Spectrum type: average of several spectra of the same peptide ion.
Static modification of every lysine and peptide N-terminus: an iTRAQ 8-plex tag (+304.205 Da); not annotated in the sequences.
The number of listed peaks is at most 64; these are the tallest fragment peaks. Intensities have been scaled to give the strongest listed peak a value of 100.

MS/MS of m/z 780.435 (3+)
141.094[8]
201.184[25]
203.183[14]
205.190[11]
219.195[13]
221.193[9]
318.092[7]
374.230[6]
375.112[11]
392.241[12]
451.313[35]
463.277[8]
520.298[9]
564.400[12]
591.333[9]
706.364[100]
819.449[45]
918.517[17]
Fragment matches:
- y1 +K, 451.313
- y2 +I, 564.400
- b1 +S, 392.241
- b2 +A, 463.277
- b3 +G, 520.298
- b4 +A, 591.333
- b5 +D, 706.364
- b6 +I, 819.449
- b7 +V, 918.517
- internal SDD, 318.092
- internal GSDD, 375.112
Best hit: SAGADIVGSDDLIEQIK, firm
Formula: C87[13C]14H171N25[15N]2O35
Theoretical neutral mass: 2338.2841 Da
Protein match: Large ribosomal subunit protein uL1c (RPL1, Q9LY66)
Location: 197-213
Taxon: Arabidopsis thaliana

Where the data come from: The sample derives from Arabidopsis thaliana. Precursor fragmentation: HCD.